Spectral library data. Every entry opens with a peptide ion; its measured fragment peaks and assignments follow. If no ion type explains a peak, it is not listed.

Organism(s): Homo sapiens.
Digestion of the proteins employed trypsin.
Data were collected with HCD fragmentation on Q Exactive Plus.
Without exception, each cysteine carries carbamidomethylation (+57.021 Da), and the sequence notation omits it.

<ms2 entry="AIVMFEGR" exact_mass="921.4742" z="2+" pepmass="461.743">
<mz>120.08 157.13 175.12 185.13 203.12 231.12 232.14 284.20 361.19 508.25 639.29 738.36</mz>
<intensity>27 89 11 52 16 10 16 12 10 43 68 100</intensity>
<assignment>"imm F" "a2" "y1" "b2" "int. VM-CO" "int. VM" "y2" "b3" "y3" "y4" "y5" "y6"</assignment>
</ms2>
Assignment confidence: 0.99

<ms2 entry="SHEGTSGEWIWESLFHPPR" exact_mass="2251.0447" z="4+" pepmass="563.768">
<mz>110.07 120.08 159.09 175.12 225.10 272.18 316.13 369.22 427.24 486.19 491.76 506.28 576.29 584.80 641.34 653.34 656.27 785.30 853.47 971.39 982.51</mz>
<intensity>16 12 100 11 10 30 11 74 17 9 27 15 39 83 21 17 10 74 30 38 15</intensity>
<assignment>"imm H" "imm F" "imm W" "y1" "b2" "y2" "int. EW" "y3" "y7++" "b9++" "y8++" "y4" "y9-NH3++" "y9++" "y10++" "y5" "b7" "b8" "y7" "b9" "y8"</assignment>
</ms2>
Assignment confidence: 0.99